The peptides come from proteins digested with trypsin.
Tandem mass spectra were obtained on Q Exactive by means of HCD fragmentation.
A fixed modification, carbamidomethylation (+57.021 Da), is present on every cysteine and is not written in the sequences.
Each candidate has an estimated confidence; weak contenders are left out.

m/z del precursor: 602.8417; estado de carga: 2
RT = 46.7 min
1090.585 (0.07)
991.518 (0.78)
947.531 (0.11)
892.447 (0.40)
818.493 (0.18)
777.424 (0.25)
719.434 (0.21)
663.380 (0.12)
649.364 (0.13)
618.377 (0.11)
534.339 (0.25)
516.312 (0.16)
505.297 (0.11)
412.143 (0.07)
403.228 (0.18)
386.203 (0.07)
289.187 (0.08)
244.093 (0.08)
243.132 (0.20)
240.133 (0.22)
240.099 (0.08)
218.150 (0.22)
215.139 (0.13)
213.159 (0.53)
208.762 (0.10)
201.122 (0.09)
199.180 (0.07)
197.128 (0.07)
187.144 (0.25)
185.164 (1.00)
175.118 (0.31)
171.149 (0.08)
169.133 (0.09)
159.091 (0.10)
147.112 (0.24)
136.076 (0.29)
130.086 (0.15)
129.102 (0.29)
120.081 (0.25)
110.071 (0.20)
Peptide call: GSLEVTLSSLAK
Conf.: 0.99
Calculated mass: 1203.6711 Da | Backbone bonds with an ion: 7 of 11 | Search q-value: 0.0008
Fragment assignments: 129.10: y1-H2O, 130.09: y1-NH3, 147.11: y1, 201.12: y2-NH3, 218.15: y2, 240.13: b3-H2O, 505.30: y5, 618.38: y6, 719.43: y7, 818.49: y8, 947.53: y9